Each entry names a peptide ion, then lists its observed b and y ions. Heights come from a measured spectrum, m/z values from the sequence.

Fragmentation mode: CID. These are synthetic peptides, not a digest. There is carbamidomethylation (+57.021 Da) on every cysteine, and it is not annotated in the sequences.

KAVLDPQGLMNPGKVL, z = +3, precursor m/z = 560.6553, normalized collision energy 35
<peaks>
mass:180.1363 abundance:1 ion:y3²⁺
mass:200.1394 abundance:1 ion:b2
mass:231.1703 abundance:28 ion:y2
mass:257.1734 abundance:9 ion:y5²⁺
mass:264.1630 abundance:1 ion:b5²⁺
mass:299.2078 abundance:3 ion:b3
mass:312.6894 abundance:1 ion:b6²⁺
mass:314.1949 abundance:11 ion:y6²⁺
mass:359.2653 abundance:6 ion:y3
mass:376.7187 abundance:8 ion:b7²⁺
mass:379.7151 abundance:11 ion:y7²⁺
mass:405.2294 abundance:10 ion:b8²⁺
mass:412.2918 abundance:12 ion:b4
mass:416.2867 abundance:7 ion:y4
mass:436.2571 abundance:5 ion:y8²⁺
mass:461.7715 abundance:48 ion:b9²⁺
mass:513.3395 abundance:75 ion:y5
mass:527.2917 abundance:97 ion:b10²⁺
mass:527.3188 abundance:97 ion:b5
mass:577.3235 abundance:11 ion:y11²⁺
mass:584.3132 abundance:50 ion:b11²⁺
mass:624.3715 abundance:3 ion:b6
mass:627.3824 abundance:60 ion:y6
mass:632.8395 abundance:5 ion:b12²⁺
mass:634.8370 abundance:4 ion:y12²⁺
mass:661.3503 abundance:22 ion:b13²⁺
mass:691.3790 abundance:4 ion:y13²⁺
mass:725.3978 abundance:380 ion:b14²⁺
mass:752.4301 abundance:9 ion:b7
mass:758.4229 abundance:23 ion:y7
mass:774.9319 abundance:999 ion:b15²⁺
mass:809.4516 abundance:14 ion:b8
mass:871.5070 abundance:2 ion:y8
mass:922.5356 abundance:20 ion:b9
mass:928.5284 abundance:4 ion:y9
mass:1053.5762 abundance:7 ion:b10
mass:1056.5870 abundance:1 ion:y10
mass:1153.6398 abundance:1 ion:y11
mass:1167.6190 abundance:7 ion:b11
mass:1321.6932 abundance:1 ion:b13
</peaks>

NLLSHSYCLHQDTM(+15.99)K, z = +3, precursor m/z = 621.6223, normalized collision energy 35
<peaks>
mass:198.1016 abundance:1 ion:y3²⁺
mass:228.1343 abundance:81 ion:b2
mass:283.1583 abundance:3 ion:b5²⁺
mass:294.1482 abundance:104 ion:y2
mass:319.6443 abundance:5 ion:y5²⁺
mass:341.2183 abundance:128 ion:b3
mass:388.1738 abundance:42 ion:y6²⁺
mass:395.1959 abundance:125 ion:y3
mass:408.2060 abundance:5 ion:b7²⁺
mass:428.2504 abundance:24 ion:b4
mass:444.7158 abundance:11 ion:y7²⁺
mass:488.2213 abundance:13 ion:b8²⁺
mass:510.2228 abundance:42 ion:y4
mass:524.7311 abundance:46 ion:y8²⁺
mass:606.2628 abundance:62 ion:y9²⁺
mass:613.2928 abundance:91 ion:b10²⁺
mass:638.2814 abundance:70 ion:y5
mass:649.7788 abundance:134 ion:y10²⁺
mass:652.3413 abundance:19 ion:b6
mass:677.3221 abundance:50 ion:b11²⁺
mass:718.3083 abundance:270 ion:y11²⁺
mass:734.8355 abundance:248 ion:b12²⁺
mass:761.8243 abundance:858 ion:y12²⁺
mass:775.3403 abundance:73 ion:y6
mass:785.3594 abundance:25 ion:b13²⁺
mass:815.4046 abundance:15 ion:b7
mass:818.3663 abundance:999 ion:y13²⁺
mass:858.8771 abundance:92 ion:b14²⁺
mass:874.9084 abundance:14 ion:y14²⁺
mass:888.4244 abundance:19 ion:y7
mass:975.4353 abundance:22 ion:b8
mass:1048.4551 abundance:16 ion:y8
mass:1088.5193 abundance:131 ion:b9
mass:1211.5183 abundance:17 ion:y9
mass:1225.5782 abundance:6 ion:b10
mass:1298.5504 abundance:22 ion:y10
mass:1353.6368 abundance:1 ion:b11
mass:1435.6093 abundance:1 ion:y11
</peaks>

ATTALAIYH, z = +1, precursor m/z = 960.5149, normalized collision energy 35
<peaks>
mass:274.1397 abundance:5 ion:b3
mass:319.1401 abundance:271 ion:y2
mass:345.1768 abundance:32 ion:b4
mass:432.2242 abundance:414 ion:y3
mass:458.2609 abundance:131 ion:b5
mass:503.2613 abundance:303 ion:y4
mass:529.2980 abundance:999 ion:b6
mass:616.3453 abundance:212 ion:y5
mass:642.3821 abundance:742 ion:b7
mass:687.3824 abundance:160 ion:y6
mass:788.4301 abundance:203 ion:y7
mass:805.4454 abundance:509 ion:b8
mass:889.4778 abundance:15 ion:y8
</peaks>

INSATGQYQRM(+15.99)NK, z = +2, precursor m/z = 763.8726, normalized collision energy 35
<peaks>
mass:228.1343 abundance:50 ion:b2
mass:261.1557 abundance:105 ion:y2
mass:315.1663 abundance:54 ion:b3
mass:386.2034 abundance:48 ion:b4
mass:408.1911 abundance:125 ion:y3
mass:487.2511 abundance:12 ion:b5
mass:520.7507 abundance:76 ion:y8²⁺
mass:544.2725 abundance:49 ion:b6
mass:564.2922 abundance:480 ion:y4
mass:571.2746 abundance:238 ion:y9²⁺
mass:606.7932 abundance:102 ion:y10²⁺
mass:633.7984 abundance:128 ion:b11²⁺
mass:650.3091 abundance:999 ion:y11²⁺
mass:672.3311 abundance:84 ion:b7
mass:690.8199 abundance:256 ion:b12²⁺
mass:692.3508 abundance:378 ion:y5
mass:707.3306 abundance:859 ion:y12²⁺
mass:835.3945 abundance:106 ion:b8
mass:855.4141 abundance:517 ion:y6
mass:963.4531 abundance:106 ion:b9
mass:983.4727 abundance:172 ion:y7
mass:1040.4941 abundance:682 ion:y8
mass:1119.5542 abundance:322 ion:b10
mass:1141.5419 abundance:402 ion:y9
mass:1212.5790 abundance:57 ion:y10
mass:1266.5896 abundance:99 ion:b11
mass:1299.6110 abundance:125 ion:y11
mass:1380.6324 abundance:159 ion:b12
mass:1413.6539 abundance:7 ion:y12
</peaks>

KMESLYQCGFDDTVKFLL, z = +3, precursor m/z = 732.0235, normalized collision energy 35
<peaks>
mass:245.1860 abundance:16 ion:y2
mass:260.1427 abundance:2 ion:b2
mass:295.1544 abundance:2 ion:b5²⁺
mass:310.2125 abundance:1 ion:y5²⁺
mass:389.1853 abundance:12 ion:b3
mass:392.2544 abundance:17 ion:y3
mass:418.2498 abundance:5 ion:y7²⁺
mass:440.7153 abundance:6 ion:b7²⁺
mass:476.2173 abundance:7 ion:b4
mass:520.3494 abundance:59 ion:y4
mass:520.7306 abundance:59 ion:b8²⁺
mass:549.2413 abundance:10 ion:b9²⁺
mass:549.2975 abundance:10 ion:y9²⁺
mass:589.3014 abundance:38 ion:b5
mass:619.4178 abundance:52 ion:y5
mass:622.7756 abundance:54 ion:b10²⁺
mass:657.8235 abundance:41 ion:y11²⁺
mass:680.2890 abundance:55 ion:b11²⁺
mass:720.4655 abundance:67 ion:y6
mass:721.8528 abundance:18 ion:y12²⁺
mass:737.8025 abundance:3 ion:b12²⁺
mass:752.3647 abundance:31 ion:b6
mass:788.3264 abundance:49 ion:b13²⁺
mass:803.3845 abundance:32 ion:y13²⁺
mass:835.4924 abundance:31 ion:y7
mass:837.8605 abundance:144 ion:b14²⁺
mass:859.9266 abundance:7 ion:y14²⁺
mass:880.4233 abundance:30 ion:b7
mass:901.9080 abundance:409 ion:b15²⁺
mass:903.4426 abundance:44 ion:y15²⁺
mass:950.5193 abundance:47 ion:y8
mass:967.9639 abundance:52 ion:y16²⁺
mass:975.4423 abundance:984 ion:b16²⁺
mass:1031.9843 abundance:999 ion:b17²⁺
mass:1033.4841 abundance:140 ion:y17²⁺
mass:1040.4540 abundance:14 ion:b8
mass:1097.4755 abundance:12 ion:b9
mass:1097.5878 abundance:12 ion:y9
mass:1154.6093 abundance:8 ion:y10
mass:1244.5438 abundance:3 ion:b10
mass:1314.6399 abundance:4 ion:y11
mass:1359.5708 abundance:2 ion:b11
mass:1474.5978 abundance:1 ion:b12
mass:1575.6454 abundance:1 ion:b13
mass:1605.7617 abundance:1 ion:y13
mass:1674.7139 abundance:4 ion:b14
mass:1718.8458 abundance:1 ion:y14
</peaks>

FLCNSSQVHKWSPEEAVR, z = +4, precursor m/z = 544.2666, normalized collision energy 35
<peaks>
mass:173.1159 abundance:19 ion:y3²⁺
mass:175.1190 abundance:33 ion:y1
mass:261.1598 abundance:467 ion:b2
mass:274.1874 abundance:33 ion:y2
mass:302.1585 abundance:17 ion:y5²⁺
mass:345.2245 abundance:89 ion:y3
mass:350.6848 abundance:316 ion:y6²⁺
mass:367.8611 abundance:7 ion:y9³⁺
mass:394.2009 abundance:34 ion:y7²⁺
mass:401.1976 abundance:15 ion:b10³⁺
mass:413.5474 abundance:101 ion:y10³⁺
mass:421.1904 abundance:179 ion:b3
mass:463.2240 abundance:31 ion:b11³⁺
mass:474.2671 abundance:224 ion:y4
mass:487.2405 abundance:34 ion:y8²⁺
mass:489.2564 abundance:50 ion:y12³⁺
mass:518.2671 abundance:140 ion:y13³⁺
mass:524.5856 abundance:56 ion:b13³⁺
mass:535.2333 abundance:300 ion:b4
mass:537.2453 abundance:56 ion:b9²⁺
mass:547.2778 abundance:7 ion:y14³⁺
mass:551.2880 abundance:111 ion:y9²⁺
mass:567.5999 abundance:59 ion:b14³⁺
mass:585.2921 abundance:999 ion:y15³⁺
mass:601.2928 abundance:31 ion:b10²⁺
mass:603.3097 abundance:102 ion:y5
mass:610.6140 abundance:58 ion:b15³⁺
mass:619.8174 abundance:295 ion:y10²⁺
mass:622.2654 abundance:50 ion:b5
mass:667.3159 abundance:51 ion:b17³⁺
mass:669.3517 abundance:160 ion:y11²⁺
mass:676.3303 abundance:836 ion:y17³⁺
mass:694.3324 abundance:55 ion:b11²⁺
mass:700.3624 abundance:280 ion:y6
mass:709.2974 abundance:38 ion:b6
mass:733.3810 abundance:91 ion:y12²⁺
mass:737.8484 abundance:166 ion:b12²⁺
mass:776.8970 abundance:73 ion:y13²⁺
mass:786.3748 abundance:24 ion:b13²⁺
mass:787.3945 abundance:95 ion:y7
mass:820.4130 abundance:187 ion:y14²⁺
mass:837.3560 abundance:24 ion:b7
mass:850.8961 abundance:19 ion:b14²⁺
mass:877.4344 abundance:81 ion:y15²⁺
mass:915.4174 abundance:6 ion:b15²⁺
mass:936.4244 abundance:11 ion:b8
mass:957.4498 abundance:8 ion:y16²⁺
mass:973.4738 abundance:67 ion:y8
mass:1000.4702 abundance:2 ion:b17²⁺
mass:1101.5687 abundance:2 ion:y9
</peaks>

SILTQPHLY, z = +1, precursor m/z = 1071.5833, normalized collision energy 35
<peaks>
mass:314.2074 abundance:7 ion:b3
mass:415.2551 abundance:12 ion:b4
mass:432.2242 abundance:91 ion:y3
mass:529.2769 abundance:859 ion:y4
mass:543.3137 abundance:28 ion:b5
mass:640.3665 abundance:82 ion:b6
mass:657.3355 abundance:34 ion:y5
mass:758.3832 abundance:145 ion:y6
mass:777.4254 abundance:249 ion:b7
mass:871.4672 abundance:183 ion:y7
mass:890.5094 abundance:999 ion:b8
mass:984.5513 abundance:6 ion:y8
</peaks>

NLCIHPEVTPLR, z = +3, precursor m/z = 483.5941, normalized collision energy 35
<peaks>
mass:175.1190 abundance:5 ion:y1
mass:193.1315 abundance:4 ion:y3²⁺
mass:228.1343 abundance:66 ion:b2
mass:243.6554 abundance:8 ion:y4²⁺
mass:288.2030 abundance:4 ion:y2
mass:293.1896 abundance:3 ion:y5²⁺
mass:368.1840 abundance:3 ion:b6²⁺
mass:385.2558 abundance:12 ion:y3
mass:388.1649 abundance:40 ion:b3
mass:406.2372 abundance:73 ion:y7²⁺
mass:432.7053 abundance:6 ion:b7²⁺
mass:474.7667 abundance:235 ion:y8²⁺
mass:486.3035 abundance:1 ion:y4
mass:501.2490 abundance:6 ion:b4
mass:531.3087 abundance:188 ion:y9²⁺
mass:581.2897 abundance:3 ion:b10²⁺
mass:585.3719 abundance:10 ion:y5
mass:611.3240 abundance:999 ion:y10²⁺
mass:638.3079 abundance:24 ion:b5
mass:667.8661 abundance:68 ion:y11²⁺
mass:714.4145 abundance:1 ion:y6
mass:735.3607 abundance:4 ion:b6
mass:811.4672 abundance:20 ion:y7
mass:948.5261 abundance:3 ion:y8
mass:963.4717 abundance:1 ion:b8
mass:1064.5193 abundance:1 ion:b9
</peaks>

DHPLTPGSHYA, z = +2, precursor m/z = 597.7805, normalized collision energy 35
<peaks>
mass:253.0931 abundance:678 ion:b2
mass:253.1183 abundance:678 ion:y2
mass:267.6190 abundance:1 ion:y5²⁺
mass:316.1454 abundance:3 ion:y6²⁺
mass:331.1689 abundance:2 ion:b6²⁺
mass:350.1459 abundance:24 ion:b3
mass:359.6796 abundance:1 ion:b7²⁺
mass:366.6692 abundance:2 ion:y7²⁺
mass:390.1772 abundance:29 ion:y3
mass:403.1956 abundance:1 ion:b8²⁺
mass:423.2112 abundance:1 ion:y8²⁺
mass:463.2299 abundance:321 ion:b4
mass:477.2092 abundance:12 ion:y4
mass:534.2307 abundance:18 ion:y5
mass:540.2671 abundance:101 ion:y10²⁺
mass:553.2567 abundance:223 ion:b10²⁺
mass:564.2776 abundance:122 ion:b5
mass:631.2834 abundance:406 ion:y6
mass:661.3304 abundance:3 ion:b6
mass:718.3519 abundance:10 ion:b7
mass:732.3311 abundance:165 ion:y7
mass:805.3839 abundance:32 ion:b8
mass:845.4152 abundance:53 ion:y8
mass:942.4428 abundance:999 ion:b9
mass:942.4680 abundance:999 ion:y9
mass:1079.5269 abundance:1 ion:y10
mass:1105.5061 abundance:1 ion:b10
</peaks>

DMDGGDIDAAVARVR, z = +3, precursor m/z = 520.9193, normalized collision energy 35
<peaks>
mass:175.1190 abundance:1 ion:y1
mass:247.0747 abundance:45 ion:b2
mass:251.1664 abundance:1 ion:y4²⁺
mass:274.1874 abundance:1 ion:y2
mass:300.7007 abundance:1 ion:y5²⁺
mass:336.2192 abundance:1 ion:y6²⁺
mass:362.1017 abundance:27 ion:b3
mass:371.7378 abundance:6 ion:y7²⁺
mass:419.1231 abundance:4 ion:b4
mass:429.2512 abundance:10 ion:y8²⁺
mass:430.2885 abundance:4 ion:y3
mass:476.1446 abundance:4 ion:b5
mass:485.7932 abundance:17 ion:y9²⁺
mass:501.3256 abundance:2 ion:y4
mass:543.3067 abundance:21 ion:y10²⁺
mass:571.8174 abundance:28 ion:y11²⁺
mass:591.1715 abundance:3 ion:b6
mass:600.3282 abundance:132 ion:y12²⁺
mass:600.3940 abundance:132 ion:y5
mass:644.2853 abundance:2 ion:b13²⁺
mass:657.8417 abundance:999 ion:y13²⁺
mass:671.4311 abundance:1 ion:y6
mass:693.8195 abundance:1 ion:b14²⁺
mass:704.2556 abundance:1 ion:b7
mass:723.3619 abundance:1 ion:y14²⁺
mass:742.4683 abundance:1 ion:y7
mass:819.2825 abundance:1 ion:b8
mass:890.3196 abundance:1 ion:b9
mass:961.3568 abundance:1 ion:b10
mass:1142.6277 abundance:1 ion:y11
</peaks>

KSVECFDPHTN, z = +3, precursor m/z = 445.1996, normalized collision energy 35
<peaks>
mass:133.0608 abundance:18 ion:y1
mass:158.1050 abundance:1 ion:b3²⁺
mass:186.0873 abundance:3 ion:y3²⁺
mass:216.1343 abundance:16 ion:b2
mass:234.6137 abundance:104 ion:y4²⁺
mass:292.1272 abundance:72 ion:y5²⁺
mass:302.6416 abundance:74 ion:b5²⁺
mass:315.2027 abundance:57 ion:b3
mass:365.6614 abundance:84 ion:y6²⁺
mass:371.1674 abundance:22 ion:y3
mass:376.1758 abundance:78 ion:b6²⁺
mass:433.6893 abundance:999 ion:b7²⁺
mass:444.2453 abundance:1 ion:b4
mass:468.2201 abundance:486 ion:y4
mass:482.2157 abundance:14 ion:b8²⁺
mass:510.1980 abundance:48 ion:y8²⁺
mass:550.7451 abundance:37 ion:b9²⁺
mass:559.7322 abundance:21 ion:y9²⁺
mass:583.2471 abundance:239 ion:y5
mass:601.2690 abundance:198 ion:b10²⁺
mass:603.2482 abundance:41 ion:y10²⁺
mass:604.2759 abundance:234 ion:b5
mass:730.3155 abundance:66 ion:y6
mass:751.3444 abundance:26 ion:b6
mass:866.3713 abundance:32 ion:b7
mass:890.3461 abundance:1 ion:y7
mass:963.4241 abundance:1 ion:b8
</peaks>

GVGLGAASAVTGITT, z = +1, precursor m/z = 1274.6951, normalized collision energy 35
<peaks>
mass:384.2242 abundance:3 ion:b5
mass:455.2613 abundance:9 ion:b6
mass:492.2664 abundance:18 ion:y5
mass:526.2984 abundance:23 ion:b7
mass:591.3348 abundance:16 ion:y6
mass:613.3304 abundance:33 ion:b8
mass:662.3719 abundance:17 ion:y7
mass:684.3675 abundance:82 ion:b9
mass:749.4039 abundance:68 ion:y8
mass:783.4359 abundance:175 ion:b10
mass:820.4411 abundance:23 ion:y9
mass:884.4836 abundance:203 ion:b11
mass:891.4782 abundance:18 ion:y10
mass:941.5051 abundance:181 ion:b12
mass:948.4996 abundance:31 ion:y11
mass:1054.5891 abundance:999 ion:b13
mass:1061.5837 abundance:11 ion:y12
mass:1118.6052 abundance:146 ion:y13
mass:1155.6368 abundance:710 ion:b14
</peaks>

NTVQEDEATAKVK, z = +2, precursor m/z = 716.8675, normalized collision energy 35
<peaks>
mass:216.0979 abundance:97 ion:b2
mass:246.1812 abundance:83 ion:y2
mass:309.2027 abundance:7 ion:y6²⁺
mass:315.1663 abundance:129 ion:b3
mass:374.2762 abundance:90 ion:y3
mass:431.2375 abundance:11 ion:y8²⁺
mass:443.2249 abundance:45 ion:b4
mass:445.3133 abundance:105 ion:y4
mass:495.7588 abundance:9 ion:y9²⁺
mass:546.3610 abundance:122 ion:y5
mass:559.7880 abundance:152 ion:y10²⁺
mass:572.2675 abundance:72 ion:b5
mass:594.2806 abundance:20 ion:b11²⁺
mass:609.3223 abundance:982 ion:y11²⁺
mass:617.3981 abundance:218 ion:y6
mass:659.8461 abundance:271 ion:y12²⁺
mass:687.2944 abundance:247 ion:b6
mass:746.4407 abundance:586 ion:y7
mass:816.3370 abundance:55 ion:b7
mass:861.4677 abundance:422 ion:y8
mass:887.3741 abundance:35 ion:b8
mass:988.4218 abundance:51 ion:b9
mass:990.5102 abundance:671 ion:y9
mass:1059.4589 abundance:88 ion:b10
mass:1118.5688 abundance:999 ion:y10
mass:1187.5538 abundance:41 ion:b11
mass:1217.6372 abundance:232 ion:y11
mass:1286.6223 abundance:210 ion:b12
mass:1318.6849 abundance:2 ion:y12
</peaks>

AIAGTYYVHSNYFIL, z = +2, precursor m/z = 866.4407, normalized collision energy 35
<peaks>
mass:245.1860 abundance:8 ion:y2
mass:256.1656 abundance:2 ion:b3
mass:313.1870 abundance:3 ion:b4
mass:392.2544 abundance:31 ion:y3
mass:414.2347 abundance:11 ion:b5
mass:447.2294 abundance:3 ion:y7²⁺
mass:532.2640 abundance:4 ion:b10²⁺
mass:555.3177 abundance:11 ion:y4
mass:577.2980 abundance:14 ion:b6
mass:578.2953 abundance:11 ion:y9²⁺
mass:589.2855 abundance:12 ion:b11²⁺
mass:669.3607 abundance:8 ion:y5
mass:670.8171 abundance:209 ion:b12²⁺
mass:710.3508 abundance:38 ion:y11²⁺
mass:740.3614 abundance:16 ion:b7
mass:744.3513 abundance:999 ion:b13²⁺
mass:756.3926 abundance:48 ion:y6
mass:839.4298 abundance:38 ion:b8
mass:893.4516 abundance:47 ion:y7
mass:976.4887 abundance:16 ion:b9
mass:992.5200 abundance:36 ion:y8
mass:1063.5208 abundance:9 ion:b10
mass:1155.5834 abundance:57 ion:y9
mass:1177.5636 abundance:41 ion:b11
mass:1318.6466 abundance:34 ion:y10
mass:1340.6270 abundance:146 ion:b12
mass:1419.6943 abundance:9 ion:y11
mass:1476.7158 abundance:10 ion:y12
mass:1487.6954 abundance:163 ion:b13
mass:1547.7529 abundance:5 ion:y13
mass:1600.7794 abundance:3 ion:b14
</peaks>